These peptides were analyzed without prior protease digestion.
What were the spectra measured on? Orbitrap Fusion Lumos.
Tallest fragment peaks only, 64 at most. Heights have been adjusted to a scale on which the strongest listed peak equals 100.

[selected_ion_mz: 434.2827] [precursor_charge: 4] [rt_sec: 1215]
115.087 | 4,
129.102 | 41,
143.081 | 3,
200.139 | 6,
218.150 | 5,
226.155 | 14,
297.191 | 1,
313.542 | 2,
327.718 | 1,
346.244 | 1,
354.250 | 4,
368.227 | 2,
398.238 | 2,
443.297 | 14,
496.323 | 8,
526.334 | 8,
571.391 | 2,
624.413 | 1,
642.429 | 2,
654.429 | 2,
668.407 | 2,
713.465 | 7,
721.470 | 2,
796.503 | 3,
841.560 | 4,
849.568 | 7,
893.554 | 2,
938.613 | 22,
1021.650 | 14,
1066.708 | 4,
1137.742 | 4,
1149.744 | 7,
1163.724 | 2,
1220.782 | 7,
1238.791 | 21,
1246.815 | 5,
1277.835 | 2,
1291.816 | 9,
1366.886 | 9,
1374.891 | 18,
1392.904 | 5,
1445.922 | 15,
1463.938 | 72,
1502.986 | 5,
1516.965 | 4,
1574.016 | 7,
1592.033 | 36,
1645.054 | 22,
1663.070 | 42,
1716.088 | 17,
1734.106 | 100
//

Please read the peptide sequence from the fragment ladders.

The precursor ion (m/z 434.2827, charge 4+) has a neutral mass of 1733.102 Da.

y series, C-terminal residue first, counted from water plus a proton (19.018):
y2 218.150: +199.132 = perhaps A + K (order unknown)
y3 346.244: +128.094 = K
y4 443.297: +97.053 = P
y5 571.391: +128.094 = K
y6 642.429: +71.038 = A
y7 713.465: +71.036 = A
y8 841.560: +128.095 = K
y9 938.613: +97.053 = P
y10 1066.708: +128.095 = K
y11 1137.742: +71.034 = A
y12 1238.791: +101.049 = T
y13 1366.886: +128.095 = K
y14 1463.938: +97.052 = P
y15 1592.033: +128.095 = K
y16 1663.070: +71.037 = A
Difference between MH+ and the last y ion: 71.04 = A

Take a proton (1.007) as the start and read the b series from the N-terminus:
b2 143.081: +142.074 = maybe A + A
b4 368.227: +225.146 = perhaps K + P (order unknown)
b5 496.323: +128.096 = K
b7 668.407: +172.084 = perhaps A + T (order unknown)
b8 796.503: +128.096 = K
b9 893.554: +97.051 = P
b10 1021.650: +128.096 = K
b12 1163.724: +142.074 = maybe A + A
b13 1291.816: +128.092 = K
b15 1516.965: +225.149 = perhaps K + P (order unknown)
b16 1645.054: +128.089 = K
The last b ion falls 71.04 short of MH+ minus water, which corresponds to A

With a calculated mass of 1733.104 Da, AAKPKTAKPKAAKPKKA is the matched peptide.

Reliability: almost certain, 99%
Peak identities:
115.087  a2
143.081  b2
200.139  y2-18
218.150  y2
226.155  internal-KP
297.191  internal-AKP
313.542  y9(3+)
346.244  y3
354.250  internal-KPK
368.227  b4
398.238  internal-PKTA
443.297  y4
496.323  b5
526.334  internal-PKTAK
571.391  y5
642.429  y6
668.407  b7
713.465  y7
796.503  b8
841.560  y8
893.554  b9
938.613  y9
1021.650  b10
1066.708  y10
1137.742  y11
1163.724  b12
1220.782  y12-18
1238.791  y12
1291.816  b13
1366.886  y13
1445.922  y14-18
1463.938  y14
1516.965  b15
1574.016  y15-18
1592.033  y15
1645.054  b16
1663.070  y16
1734.106  prec